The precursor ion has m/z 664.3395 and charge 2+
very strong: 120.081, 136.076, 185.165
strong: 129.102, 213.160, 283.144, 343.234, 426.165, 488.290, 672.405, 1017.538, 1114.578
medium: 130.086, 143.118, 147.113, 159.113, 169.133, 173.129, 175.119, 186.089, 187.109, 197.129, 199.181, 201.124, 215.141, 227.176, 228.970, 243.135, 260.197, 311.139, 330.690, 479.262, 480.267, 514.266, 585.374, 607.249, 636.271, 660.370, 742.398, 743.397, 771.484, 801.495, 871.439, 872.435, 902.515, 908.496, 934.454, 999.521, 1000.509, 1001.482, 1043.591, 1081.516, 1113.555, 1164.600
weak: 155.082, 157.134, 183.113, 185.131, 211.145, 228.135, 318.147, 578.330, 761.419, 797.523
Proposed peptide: YFN(deam)MVSPSLIR
Confidence: firm
Modifications: deamidation on N3 | Error: +0.2 ppm | Share of listed intensity explained: 47% | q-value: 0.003 | Residues whose order the peaks leave open: P7-I10
Assigned peaks: 136.076 [imm(Y)] | 120.081 [imm(F)] | 1017.538 [y9] | 672.405 [y6] | 283.144 [a2] | 426.165 [b3] | 771.484 [y7] | 902.515 [y8] | 585.374 [y5] | 175.119 [y1] | 1000.509 [y9-NH3] | 173.129 [int SL-CO] | 201.124 [int SL] | 199.181 [int LI-CO] | 311.139 [b2] | 1164.600 [y10] | 999.521 [y9-H2O] | 227.176 [int LI] | 159.113 [int VS-CO] | 187.109 [int VS] | 318.147 [int MVS] | 183.113 [int SL-H2O]

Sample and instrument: Conditions of this sample: organism: Metallosphaera javensis; material: whole cells; treatment: none (host monoculture). The digestion used trypsin. For these measurements the instrument was Orbitrap Exploris 480 and fragmentation was done by HCD.